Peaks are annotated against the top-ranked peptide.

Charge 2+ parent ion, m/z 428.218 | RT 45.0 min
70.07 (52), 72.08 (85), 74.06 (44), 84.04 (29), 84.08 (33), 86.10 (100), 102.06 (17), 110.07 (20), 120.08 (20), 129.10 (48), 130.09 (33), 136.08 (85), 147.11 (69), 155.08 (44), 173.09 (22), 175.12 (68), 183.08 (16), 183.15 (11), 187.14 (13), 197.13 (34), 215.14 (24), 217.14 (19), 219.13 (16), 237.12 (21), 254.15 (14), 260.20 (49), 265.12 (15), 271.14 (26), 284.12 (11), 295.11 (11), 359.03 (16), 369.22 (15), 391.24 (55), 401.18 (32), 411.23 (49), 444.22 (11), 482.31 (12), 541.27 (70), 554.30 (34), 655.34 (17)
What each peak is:
  147.11 y(1) +K
  260.20 y(2) +L
  391.24 y(3) +M
  554.30 y(4) +Y
  655.34 y(5) +T
  129.10 y(1)-H2O
  130.09 y(1)-NH3
  183.08 b(2)-H2O
  284.12 b(3)-H2O
  102.06 a(1)
  173.09 a(2)
  74.06 imm. T
  84.04 imm. E-H2O
  84.08 imm. K-NH3
  86.10 imm. L/I
  136.08 imm. Y
First choice: EATYMLK
How sure: 99%
Mods: none
Molecular formula: C38H62N8O12S
Theoretical neutral mass: 854.4208 Da
Share of listed intensity explained: 49%
Bond coverage: 5 of 6
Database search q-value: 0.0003
Protein match: Ephexin-1 (Ngef, Q8CHT1)
Organism: Mus musculus
Observed mass: 854.421 Da
Order not shown by the fragments: E1-A2

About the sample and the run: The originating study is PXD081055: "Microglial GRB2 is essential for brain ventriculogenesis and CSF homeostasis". Sample species: Mus musculus. enzyme=trypsin. MS instrument: Q Exactive Plus | fragmentation: HCD.